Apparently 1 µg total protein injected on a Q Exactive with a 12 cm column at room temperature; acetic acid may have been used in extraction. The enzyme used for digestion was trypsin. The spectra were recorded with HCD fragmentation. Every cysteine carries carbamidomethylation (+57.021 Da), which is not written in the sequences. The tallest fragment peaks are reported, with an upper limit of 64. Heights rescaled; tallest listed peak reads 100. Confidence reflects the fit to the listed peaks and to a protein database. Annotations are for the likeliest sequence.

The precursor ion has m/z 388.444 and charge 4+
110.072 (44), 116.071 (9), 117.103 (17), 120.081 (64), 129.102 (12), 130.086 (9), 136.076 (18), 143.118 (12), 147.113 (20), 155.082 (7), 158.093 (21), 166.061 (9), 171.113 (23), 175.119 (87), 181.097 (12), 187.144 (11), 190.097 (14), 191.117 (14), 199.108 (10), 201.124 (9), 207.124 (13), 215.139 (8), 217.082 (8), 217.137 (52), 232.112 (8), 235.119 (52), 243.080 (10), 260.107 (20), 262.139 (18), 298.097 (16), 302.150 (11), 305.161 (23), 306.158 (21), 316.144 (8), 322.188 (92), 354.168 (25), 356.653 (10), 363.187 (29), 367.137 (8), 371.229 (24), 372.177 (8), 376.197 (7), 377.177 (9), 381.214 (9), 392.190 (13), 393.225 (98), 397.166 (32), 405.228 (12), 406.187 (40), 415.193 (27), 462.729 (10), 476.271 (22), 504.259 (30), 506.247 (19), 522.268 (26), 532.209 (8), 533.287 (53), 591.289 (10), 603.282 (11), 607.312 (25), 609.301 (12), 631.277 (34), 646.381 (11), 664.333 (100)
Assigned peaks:
ion	m/z
y1	175.119
y2	322.188
y3	393.225
y4	522.268
y5	609.301
b2	260.107
b3	397.166
b5	631.277
b5(2+)	316.144
b7(2+)	415.193
y1-NH3	158.093
y2-NH3	305.161
y3-NH3	376.197
y4-H2O	504.259
y5-H2O	591.289
b7-H2O(2+)	406.187
b8-H2O(2+)	462.729
b9-H2O(2+)	506.247
a2	232.112
a5	603.282
int PT-CO	171.113
int PT-H2O	181.097
int TL-CO	187.144
int PT	199.108
int LS	201.124
int HP-CO	207.124
int TL	215.139
int SE	217.082
int HP	235.119
int CH	298.097
int HPH	372.177
int CHPH	532.209
H immonium	110.072
F immonium	120.081
Shortlist:
#1 VCHPHPTLSEAFR [very strong]
PTMs: only the fixed ones
Molecular formula: C68H103N21O19S
Bond coverage: 9 of 12